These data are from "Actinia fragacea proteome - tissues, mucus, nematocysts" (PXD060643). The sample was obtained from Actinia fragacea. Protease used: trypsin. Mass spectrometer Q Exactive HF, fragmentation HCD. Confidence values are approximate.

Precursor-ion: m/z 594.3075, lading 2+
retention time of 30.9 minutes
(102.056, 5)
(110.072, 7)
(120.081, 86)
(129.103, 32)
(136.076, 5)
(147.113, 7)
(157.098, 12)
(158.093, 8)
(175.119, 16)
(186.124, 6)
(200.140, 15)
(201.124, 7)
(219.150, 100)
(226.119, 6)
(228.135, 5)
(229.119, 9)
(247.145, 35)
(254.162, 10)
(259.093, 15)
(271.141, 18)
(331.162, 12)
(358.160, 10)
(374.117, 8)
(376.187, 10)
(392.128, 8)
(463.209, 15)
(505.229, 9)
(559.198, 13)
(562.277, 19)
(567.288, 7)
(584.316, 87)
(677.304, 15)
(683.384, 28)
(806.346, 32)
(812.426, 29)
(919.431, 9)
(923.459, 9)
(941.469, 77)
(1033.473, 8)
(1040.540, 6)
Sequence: FVEEVPRPQS
Confidence: 99%
PTMs: none
Calculated mass: 1186.5982 Da
Error: +1.9 ppm
Explained intensity: 68%
Bond coverage: 6 of 9
Protein: Collagen triple helix repeat-containing protein 1-like (LOC116307028, A0A6P8J4W7)
Residues: 248-257
Measured neutral mass: 1186.600 Da
Cleavage: one end was not made by the enzyme
Order not fixed by the main ion series: P6-R7, P8-S10
Peaks accounted for:
219.150 a2+
584.316 y5+
120.081 immonium F
941.469 y8+
247.145 b2+
812.426 y7+
683.384 y6+
259.093 internal EE
331.162 y3+
358.160 internal VEE
376.187 b3+
254.162 internal PR
229.119 internal VE
923.459 y8-H2O+
505.229 b4+
201.124 internal VE-CO
567.288 y5-NH3+
1040.540 y9+
226.119 internal PQ
102.056 immonium E